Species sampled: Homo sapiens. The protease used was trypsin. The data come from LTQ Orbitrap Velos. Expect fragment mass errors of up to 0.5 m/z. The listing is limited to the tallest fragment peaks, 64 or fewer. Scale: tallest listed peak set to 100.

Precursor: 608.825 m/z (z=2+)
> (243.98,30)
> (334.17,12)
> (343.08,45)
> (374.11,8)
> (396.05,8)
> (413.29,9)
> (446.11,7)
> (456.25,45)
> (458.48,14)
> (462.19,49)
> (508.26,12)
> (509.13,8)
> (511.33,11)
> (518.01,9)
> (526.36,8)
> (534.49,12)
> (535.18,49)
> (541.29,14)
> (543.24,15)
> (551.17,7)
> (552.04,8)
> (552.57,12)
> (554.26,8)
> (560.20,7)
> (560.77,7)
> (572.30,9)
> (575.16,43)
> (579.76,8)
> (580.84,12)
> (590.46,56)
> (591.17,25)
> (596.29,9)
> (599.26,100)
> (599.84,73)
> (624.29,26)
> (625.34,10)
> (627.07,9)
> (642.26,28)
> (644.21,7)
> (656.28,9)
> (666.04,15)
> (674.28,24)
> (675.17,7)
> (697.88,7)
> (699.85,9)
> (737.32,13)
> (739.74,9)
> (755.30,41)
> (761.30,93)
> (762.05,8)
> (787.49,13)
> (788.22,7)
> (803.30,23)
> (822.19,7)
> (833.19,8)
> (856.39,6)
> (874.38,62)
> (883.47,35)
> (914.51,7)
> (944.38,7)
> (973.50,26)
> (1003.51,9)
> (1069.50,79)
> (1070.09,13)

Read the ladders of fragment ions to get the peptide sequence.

Precursor at m/z 608.825 and 2+, hence neutral mass 1215.635 Da.

From a start of water plus a proton (19.018), the y ions read from the C-terminal end:
y(n) 334.17: +315.15 = a gap that fits E + W (order open)
y(n) 462.19: +128.02 = K/Q
y(n) 575.16: +112.97 = L/I
y(n) 674.28: +99.12 = V
y(n) 761.30: +87.02 = S
y(n) 874.38: +113.08 = L/I
y(n) 973.50: +99.12 = V
The whole peptide (MH+) lies 243.14 above the last y ion, matching a gap that fits D + K/Q, or E + N, or G + W, or R + S (order open)

b ions: N-terminus first, starting mass one proton (1.007):
b2 243.98: +242.97 = a gap that fits D + K/Q, or E + N, or G + W, or R + S (order open)
b3 343.08: +99.10 = V
b4 456.25: +113.17 = L/I
b5 543.24: +86.99 = S
b6 642.26: +99.02 = V
b7 755.30: +113.04 = L/I
b8 883.47: +128.17 = K/Q
b(n) 1069.50: +186.03 = a gap that fits W, or A + D, or E + G, or S + V (order open)
What remains between the final b ion and the whole peptide (MH+, less water)? 129.13 = E

These singly charged ions give only part of the sequence: {242.97}VLSVL(K/Q){186.03}E. Each L may be isoleucine.

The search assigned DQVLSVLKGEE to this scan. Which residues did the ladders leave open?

Gap 242.97 -> DQ (243.086)
Gap 186.03 -> GE (186.064)
Calculated mass 1215.635 Da; observed 1215.635 Da.

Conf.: secure, 99%
Peaks accounted for: y3 (334.17) | y4 (462.19) | y5 (575.16) | y6 (674.28) | y7 (761.30) | y8 (874.38) | y9 (973.50) | y10²⁺ (551.17) | b2 (243.98) | b3 (343.08) | b4 (456.25) | b5 (543.24) | b6 (642.26) | b7 (755.30) | b8 (883.47) | b10 (1069.50) | b10²⁺ (535.18) | y6-H2O (656.28) | y8-H2O (856.39) | b6-H2O (624.29) | b7-H2O (737.32) | prec-H2O²⁺ (599.84) | b6-H2O 13C (625.34) | y6 13C (675.17)